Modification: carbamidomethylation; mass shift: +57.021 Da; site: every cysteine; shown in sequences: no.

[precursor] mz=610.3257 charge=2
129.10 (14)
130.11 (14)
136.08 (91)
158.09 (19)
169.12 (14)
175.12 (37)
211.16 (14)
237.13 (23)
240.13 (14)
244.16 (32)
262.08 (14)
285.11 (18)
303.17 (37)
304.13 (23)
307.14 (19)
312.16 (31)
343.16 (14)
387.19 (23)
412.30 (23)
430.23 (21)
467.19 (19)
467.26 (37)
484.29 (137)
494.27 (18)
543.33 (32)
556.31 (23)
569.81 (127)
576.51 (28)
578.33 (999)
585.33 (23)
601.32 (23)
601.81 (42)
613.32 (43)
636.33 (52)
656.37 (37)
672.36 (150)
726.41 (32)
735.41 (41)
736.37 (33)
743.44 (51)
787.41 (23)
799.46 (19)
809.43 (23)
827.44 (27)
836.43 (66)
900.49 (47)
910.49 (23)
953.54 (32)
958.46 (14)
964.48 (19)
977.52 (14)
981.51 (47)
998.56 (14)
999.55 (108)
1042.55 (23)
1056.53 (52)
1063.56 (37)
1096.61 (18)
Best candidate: RVLDELTM(ox)AR
Conf.: 0.99
Chemical formula: C50H90N16O17S | Precursor mass error: -1.8 ppm | Intensity explained: 58% | Bonds covered: 5 of 9 | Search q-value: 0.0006 | Order taken from the database: L3-D4, L6-A9
Assignments: 175.12 is y1 +R, 736.37 is y6, 964.48 is y8 +LD, 1063.56 is y9 +V, 484.29 is b4, 613.32 is b5 +E, 158.09 is y1-NH3, 543.33 is y5-CH4SO, 672.36 is y6-CH4SO, 999.55 is y9-CH4SO, 467.26 is b4-NH3, 910.49 is b8-CH4SO, 585.33 is a5, 578.33 is p-CH4SO++, 601.32 is p-H2O++, 601.81 is p-NH3++

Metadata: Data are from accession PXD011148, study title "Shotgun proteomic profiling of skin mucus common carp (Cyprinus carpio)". The origin of the sample is Cyprinus carpio. Conditions of this sample: material: skin mucus; treatment: non-exposed control; group: non-exposed control. The proteins underwent trypsin digestion. Instrument used: TripleTOF 5600.